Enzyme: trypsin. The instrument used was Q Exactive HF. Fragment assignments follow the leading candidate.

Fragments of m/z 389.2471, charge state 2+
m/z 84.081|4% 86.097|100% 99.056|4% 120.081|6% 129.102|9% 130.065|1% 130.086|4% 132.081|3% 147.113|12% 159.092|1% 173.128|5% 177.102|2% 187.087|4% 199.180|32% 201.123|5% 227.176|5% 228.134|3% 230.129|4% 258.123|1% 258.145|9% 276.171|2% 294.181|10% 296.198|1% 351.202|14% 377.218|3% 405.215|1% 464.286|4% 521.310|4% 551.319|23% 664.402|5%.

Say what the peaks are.
| m/z | ion |
|---|---|
| 84.081 | immonium K-NH3 |
| 86.097 | immonium L/I |
| 120.081 | immonium F |
| 129.102 | y1-H2O |
| 130.086 | y1-NH3 |
| 147.113 | y1 |
| 173.128 | LS-CO internal |
| 199.180 | a2 |
| 201.123 | LS internal |
| 227.176 | b2 |
| 258.145 | SLG internal |
| 276.171 | y2-H2O |
| 294.181 | y2 |
| 296.198 | b3-H2O |
| 351.202 | y3 |
| 405.215 | SLGF internal |
| 464.286 | y4 |
| 551.319 | y5 |
| 664.402 | y6 |

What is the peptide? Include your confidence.
LLSLGFK
Chance of being right: 99%

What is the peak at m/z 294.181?
Ion y2 is the peak at m/z 294.181: the last 2 residues (FK), charge 1+.